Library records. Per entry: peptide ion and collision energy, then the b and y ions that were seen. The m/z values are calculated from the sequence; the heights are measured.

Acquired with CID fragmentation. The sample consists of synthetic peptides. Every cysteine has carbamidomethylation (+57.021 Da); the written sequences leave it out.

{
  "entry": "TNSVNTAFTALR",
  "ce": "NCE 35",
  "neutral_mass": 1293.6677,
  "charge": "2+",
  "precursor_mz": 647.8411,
  "moz": [216.098,288.203,303.130,359.240,402.198,447.246,460.288,496.780,516.241,540.296,597.317,607.356,617.289,678.393,688.326,779.441,835.394,893.484,936.442,992.552,1007.479,1079.584,1120.563,1193.627],
  "int": [128,80,77,114,78,7,328,3,67,22,23,491,73,338,59,287,67,1000,33,217,33,514,38,2],
  "ann": ["b2","y2","b3","y3","b4","y8++","y4","y9++","b5","y10++","y11++","y5","b6","y6","b7","y7","b8","y8","b9","y9","b10","y10","b11","y11"]
}

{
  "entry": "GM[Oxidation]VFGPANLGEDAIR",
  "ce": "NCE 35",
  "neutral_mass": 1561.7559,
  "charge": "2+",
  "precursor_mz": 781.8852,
  "moz": [288.203,304.133,359.240,387.211,444.233,451.201,474.267,508.222,528.278,603.310,605.275,630.323,660.331,676.312,679.857,753.375,773.415,790.355,887.458,903.439,958.495,960.461,1055.548,1089.503,1112.569,1204.530,1259.638,1275.567,1358.706,1388.651],
  "int": [69,152,79,28,136,122,111,155,71,80,44,458,586,153,315,269,604,9,326,169,46,38,719,46,1000,65,380,34,69,76],
  "ann": ["y2","b3","y3","y7++","y8++","b4","y4","b5","y10++","y5","b6","y12++","y6","b7","y13++","y14++","y7","b8","y8","b9","y9","b10","y10","b11","y11","b12","y12","b13","y13","b14"]
}

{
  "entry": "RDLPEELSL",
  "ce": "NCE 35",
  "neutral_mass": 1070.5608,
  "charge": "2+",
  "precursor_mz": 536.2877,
  "moz": [219.134,272.135,306.161,332.218,370.682,385.219,427.224,470.740,482.272,590.303,611.315,687.356,740.357,800.440,853.441,940.473],
  "int": [203,5,1,38,21,71,205,1000,5,3,39,66,145,2,446,108],
  "ann": ["y2","b2","b5++","y3","b6++","b3","b7++","b8++","b4","y5","b5","y6","b6","y7","b7","b8"]
}

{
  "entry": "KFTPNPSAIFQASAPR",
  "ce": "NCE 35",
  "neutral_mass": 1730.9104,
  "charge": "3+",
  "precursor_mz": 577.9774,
  "moz": [175.119,189.113,251.143,272.172,276.171,315.172,343.187,343.209,377.218,386.703,388.706,422.222,430.241,445.248,474.271,478.764,501.278,524.283,552.298,572.809,588.314,616.327,629.337,651.846,678.357,685.367,695.362,728.881,730.880,772.399,776.405,779.407,802.415,843.436,889.489,956.520,960.526,1047.558,1103.588,1231.647],
  "int": [47,12,47,272,75,38,423,423,87,37,193,76,375,64,33,222,329,86,305,36,64,269,257,400,53,1000,517,109,203,71,156,52,106,106,34,147,21,4,30,6],
  "ann": ["y1","b3++","y5++","y2","b2","y6++","b6++","y3","b3","b7++","y7++","b8++","y4","y8++","b4","b9++","y5","y10++","b10++","y11++","b5","b11++","y6","b12++","y13++","b6","b13++","y14++","b14++","b7","y7","b15++","y15++","b8","y8","b9","y9","y10","b10","b11"]
}

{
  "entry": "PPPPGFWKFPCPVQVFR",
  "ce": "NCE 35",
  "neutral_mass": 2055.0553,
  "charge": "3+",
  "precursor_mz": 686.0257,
  "moz": [195.113,211.132,275.161,322.187,324.695,373.221,389.218,421.256,446.240,453.237,454.245,501.763,527.779,549.314,575.297,576.305,593.308,639.345,648.383,656.321,704.847,745.436,754.381,779.388,805.919,818.411,834.429,867.945,882.956,905.466,907.482,941.479,1002.519,1054.551,1149.587,1151.604,1277.682,1311.634,1463.762,1507.755,1610.830,1667.852,1764.904,1959.010],
  "int": [13,2,7,21,6,76,8,79,13,110,26,995,321,95,288,314,74,77,80,203,30,1000,32,174,292,34,113,27,628,135,305,81,852,279,96,15,8,5,5,2,2,1,1,1],
  "ann": ["b2","y3++","y4++","y2","y5++","y6++","b4","y3","b5","y7++","b8++","y8++","b9++","y4","y9++","b10++","b6","y10++","y5","b11++","b12++","y6","b13++","b7","y12++","b14++","y13++","b15++","y14++","y7","b8","b16++","y8","b9","y9","b10","y10","b11","y11","b13","y12","y13","y14","y16"]
}